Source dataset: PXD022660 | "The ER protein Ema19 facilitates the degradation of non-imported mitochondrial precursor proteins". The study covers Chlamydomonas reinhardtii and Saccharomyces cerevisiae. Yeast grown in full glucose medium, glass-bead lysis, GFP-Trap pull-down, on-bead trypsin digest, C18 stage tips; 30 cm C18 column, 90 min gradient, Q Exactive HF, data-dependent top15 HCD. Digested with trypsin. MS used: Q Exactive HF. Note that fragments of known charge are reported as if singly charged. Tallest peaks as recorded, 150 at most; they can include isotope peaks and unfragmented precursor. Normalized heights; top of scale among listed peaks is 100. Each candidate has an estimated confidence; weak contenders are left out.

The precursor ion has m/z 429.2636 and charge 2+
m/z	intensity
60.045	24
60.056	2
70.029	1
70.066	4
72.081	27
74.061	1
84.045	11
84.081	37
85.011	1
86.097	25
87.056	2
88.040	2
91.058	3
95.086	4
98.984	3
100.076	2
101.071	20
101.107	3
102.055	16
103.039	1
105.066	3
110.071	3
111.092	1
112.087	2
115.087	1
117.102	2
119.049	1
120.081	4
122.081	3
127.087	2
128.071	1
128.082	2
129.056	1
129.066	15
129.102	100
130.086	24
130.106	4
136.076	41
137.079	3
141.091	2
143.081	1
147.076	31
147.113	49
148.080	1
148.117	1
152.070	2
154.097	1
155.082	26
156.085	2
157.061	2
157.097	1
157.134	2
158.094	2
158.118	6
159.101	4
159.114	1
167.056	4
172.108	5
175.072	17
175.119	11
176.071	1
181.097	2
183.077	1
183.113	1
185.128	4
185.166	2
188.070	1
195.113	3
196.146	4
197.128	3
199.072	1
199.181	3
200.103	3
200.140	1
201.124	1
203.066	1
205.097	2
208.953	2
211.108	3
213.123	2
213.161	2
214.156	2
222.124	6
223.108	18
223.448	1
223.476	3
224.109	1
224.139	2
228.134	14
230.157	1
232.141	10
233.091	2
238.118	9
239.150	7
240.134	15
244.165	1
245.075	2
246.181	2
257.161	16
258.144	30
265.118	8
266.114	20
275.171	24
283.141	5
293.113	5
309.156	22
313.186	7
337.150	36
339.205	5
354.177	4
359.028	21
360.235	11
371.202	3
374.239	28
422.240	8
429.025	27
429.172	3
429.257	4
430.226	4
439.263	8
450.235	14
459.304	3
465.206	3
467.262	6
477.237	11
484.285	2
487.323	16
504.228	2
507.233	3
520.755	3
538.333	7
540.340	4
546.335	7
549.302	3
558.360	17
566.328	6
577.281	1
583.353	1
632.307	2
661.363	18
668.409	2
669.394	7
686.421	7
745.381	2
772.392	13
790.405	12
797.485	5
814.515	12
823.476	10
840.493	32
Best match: (carb)-KQAIVQK - 90%
Mods: carbamylation on the N-terminus | Precursor error: -0.5 ppm | Intensity explained: 39% | Bond coverage: 6 of 6 | Stretches of unproven order: none
Ion assignments:
* 72.081 = Imm-V
* 84.045 = Imm-Q-NH3
* 84.081 = Imm-K-NH3
* 86.097 = Imm-L/I
* 101.071 = Imm-Q
* 101.107 = Imm-K
* 129.102 = y1-H2O
* 130.086 = y1-NH3
* 130.106 = y1-H2O+i
* 147.113 = y1
* 148.117 = y1+i
* 172.108 = b1
* 244.165 = y4²⁺
* 257.161 = y2-H2O
* 258.144 = y2-NH3
* 275.171 = y2
* 283.141 = b2-NH3
* 313.186 = int(QAI)
* 354.177 = b3-NH3
* 371.202 = b3
* 374.239 = y3
* 467.262 = b4-NH3
* 484.285 = b4
* 487.323 = y4
* 558.360 = y5
* 566.328 = b5-NH3
* 583.353 = b5
* 669.394 = y6-NH3
* 686.421 = y6